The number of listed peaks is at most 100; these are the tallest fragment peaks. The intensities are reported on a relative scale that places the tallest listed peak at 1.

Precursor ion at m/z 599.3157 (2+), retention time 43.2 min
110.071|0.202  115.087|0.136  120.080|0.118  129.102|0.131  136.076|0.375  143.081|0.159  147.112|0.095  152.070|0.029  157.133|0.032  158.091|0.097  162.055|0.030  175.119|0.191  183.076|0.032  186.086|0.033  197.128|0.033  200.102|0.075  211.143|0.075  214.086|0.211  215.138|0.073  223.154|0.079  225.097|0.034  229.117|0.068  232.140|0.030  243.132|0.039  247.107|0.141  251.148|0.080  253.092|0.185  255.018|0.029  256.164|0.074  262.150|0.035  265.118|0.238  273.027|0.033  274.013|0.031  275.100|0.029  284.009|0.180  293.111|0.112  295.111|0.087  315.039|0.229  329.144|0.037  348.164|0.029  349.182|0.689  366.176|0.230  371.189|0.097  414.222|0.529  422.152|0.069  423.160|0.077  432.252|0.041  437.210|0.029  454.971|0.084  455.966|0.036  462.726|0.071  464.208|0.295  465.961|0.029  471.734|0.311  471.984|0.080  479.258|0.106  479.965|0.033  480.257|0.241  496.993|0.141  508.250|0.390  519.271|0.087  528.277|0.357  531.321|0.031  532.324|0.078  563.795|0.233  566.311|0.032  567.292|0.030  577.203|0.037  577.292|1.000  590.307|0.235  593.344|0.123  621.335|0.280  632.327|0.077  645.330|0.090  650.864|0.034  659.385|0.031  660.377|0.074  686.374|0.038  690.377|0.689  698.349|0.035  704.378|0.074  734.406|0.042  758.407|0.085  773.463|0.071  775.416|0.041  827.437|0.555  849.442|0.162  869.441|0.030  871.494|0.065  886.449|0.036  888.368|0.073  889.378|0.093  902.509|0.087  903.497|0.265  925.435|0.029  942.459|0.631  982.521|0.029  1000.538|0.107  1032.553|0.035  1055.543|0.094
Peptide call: AAIDHILDSSR
ID confidence: confident
PTMs: none
Formula: C50H84N16O18
Calculated mass: 1196.6149 Da
Cleavages seen: 10 of 10
Source protein: E3 ubiquitin-protein ligase MGRN1 (MGRN1, O60291)
Position in protein: 431-441
Organism: Homo sapiens
Order not fixed by the main ion series: none
Labelled peaks: 175.119: y1 +R; 262.150: y2 +S; 349.182: y3 +S; 464.208: y4 +D; 577.292: y5 +L; 690.377: y6 +I; 827.437: y7 +H; 414.222: y7^2+; 942.459: y8 +D; 471.734: y8^2+; 1055.543: y9 +I; 528.277: y9^2+; 563.795: y10^2+ +A; 143.081: b2 +AA; 256.164: b3 +I; 371.189: b4 +D; 508.250: b5 +H; 621.335: b6 +I; 849.442: b8 +LD; 158.091: y1-17; 925.435: y8-17; 462.726: y8-18^2+; 519.271: y9-18^2+; 115.087: a2; 480.257: a5; 590.307: precursor-18^2+; 223.154: int HI-28; 225.097: int DH-28; 229.117: int ID; 251.148: int HI; 253.092: int DH; 366.176: int IDH; 437.210: int AIDH; 479.258: int IDHI; 110.071: imm H

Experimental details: Taxon: Homo sapiens. Peptide fragmentation: HCD.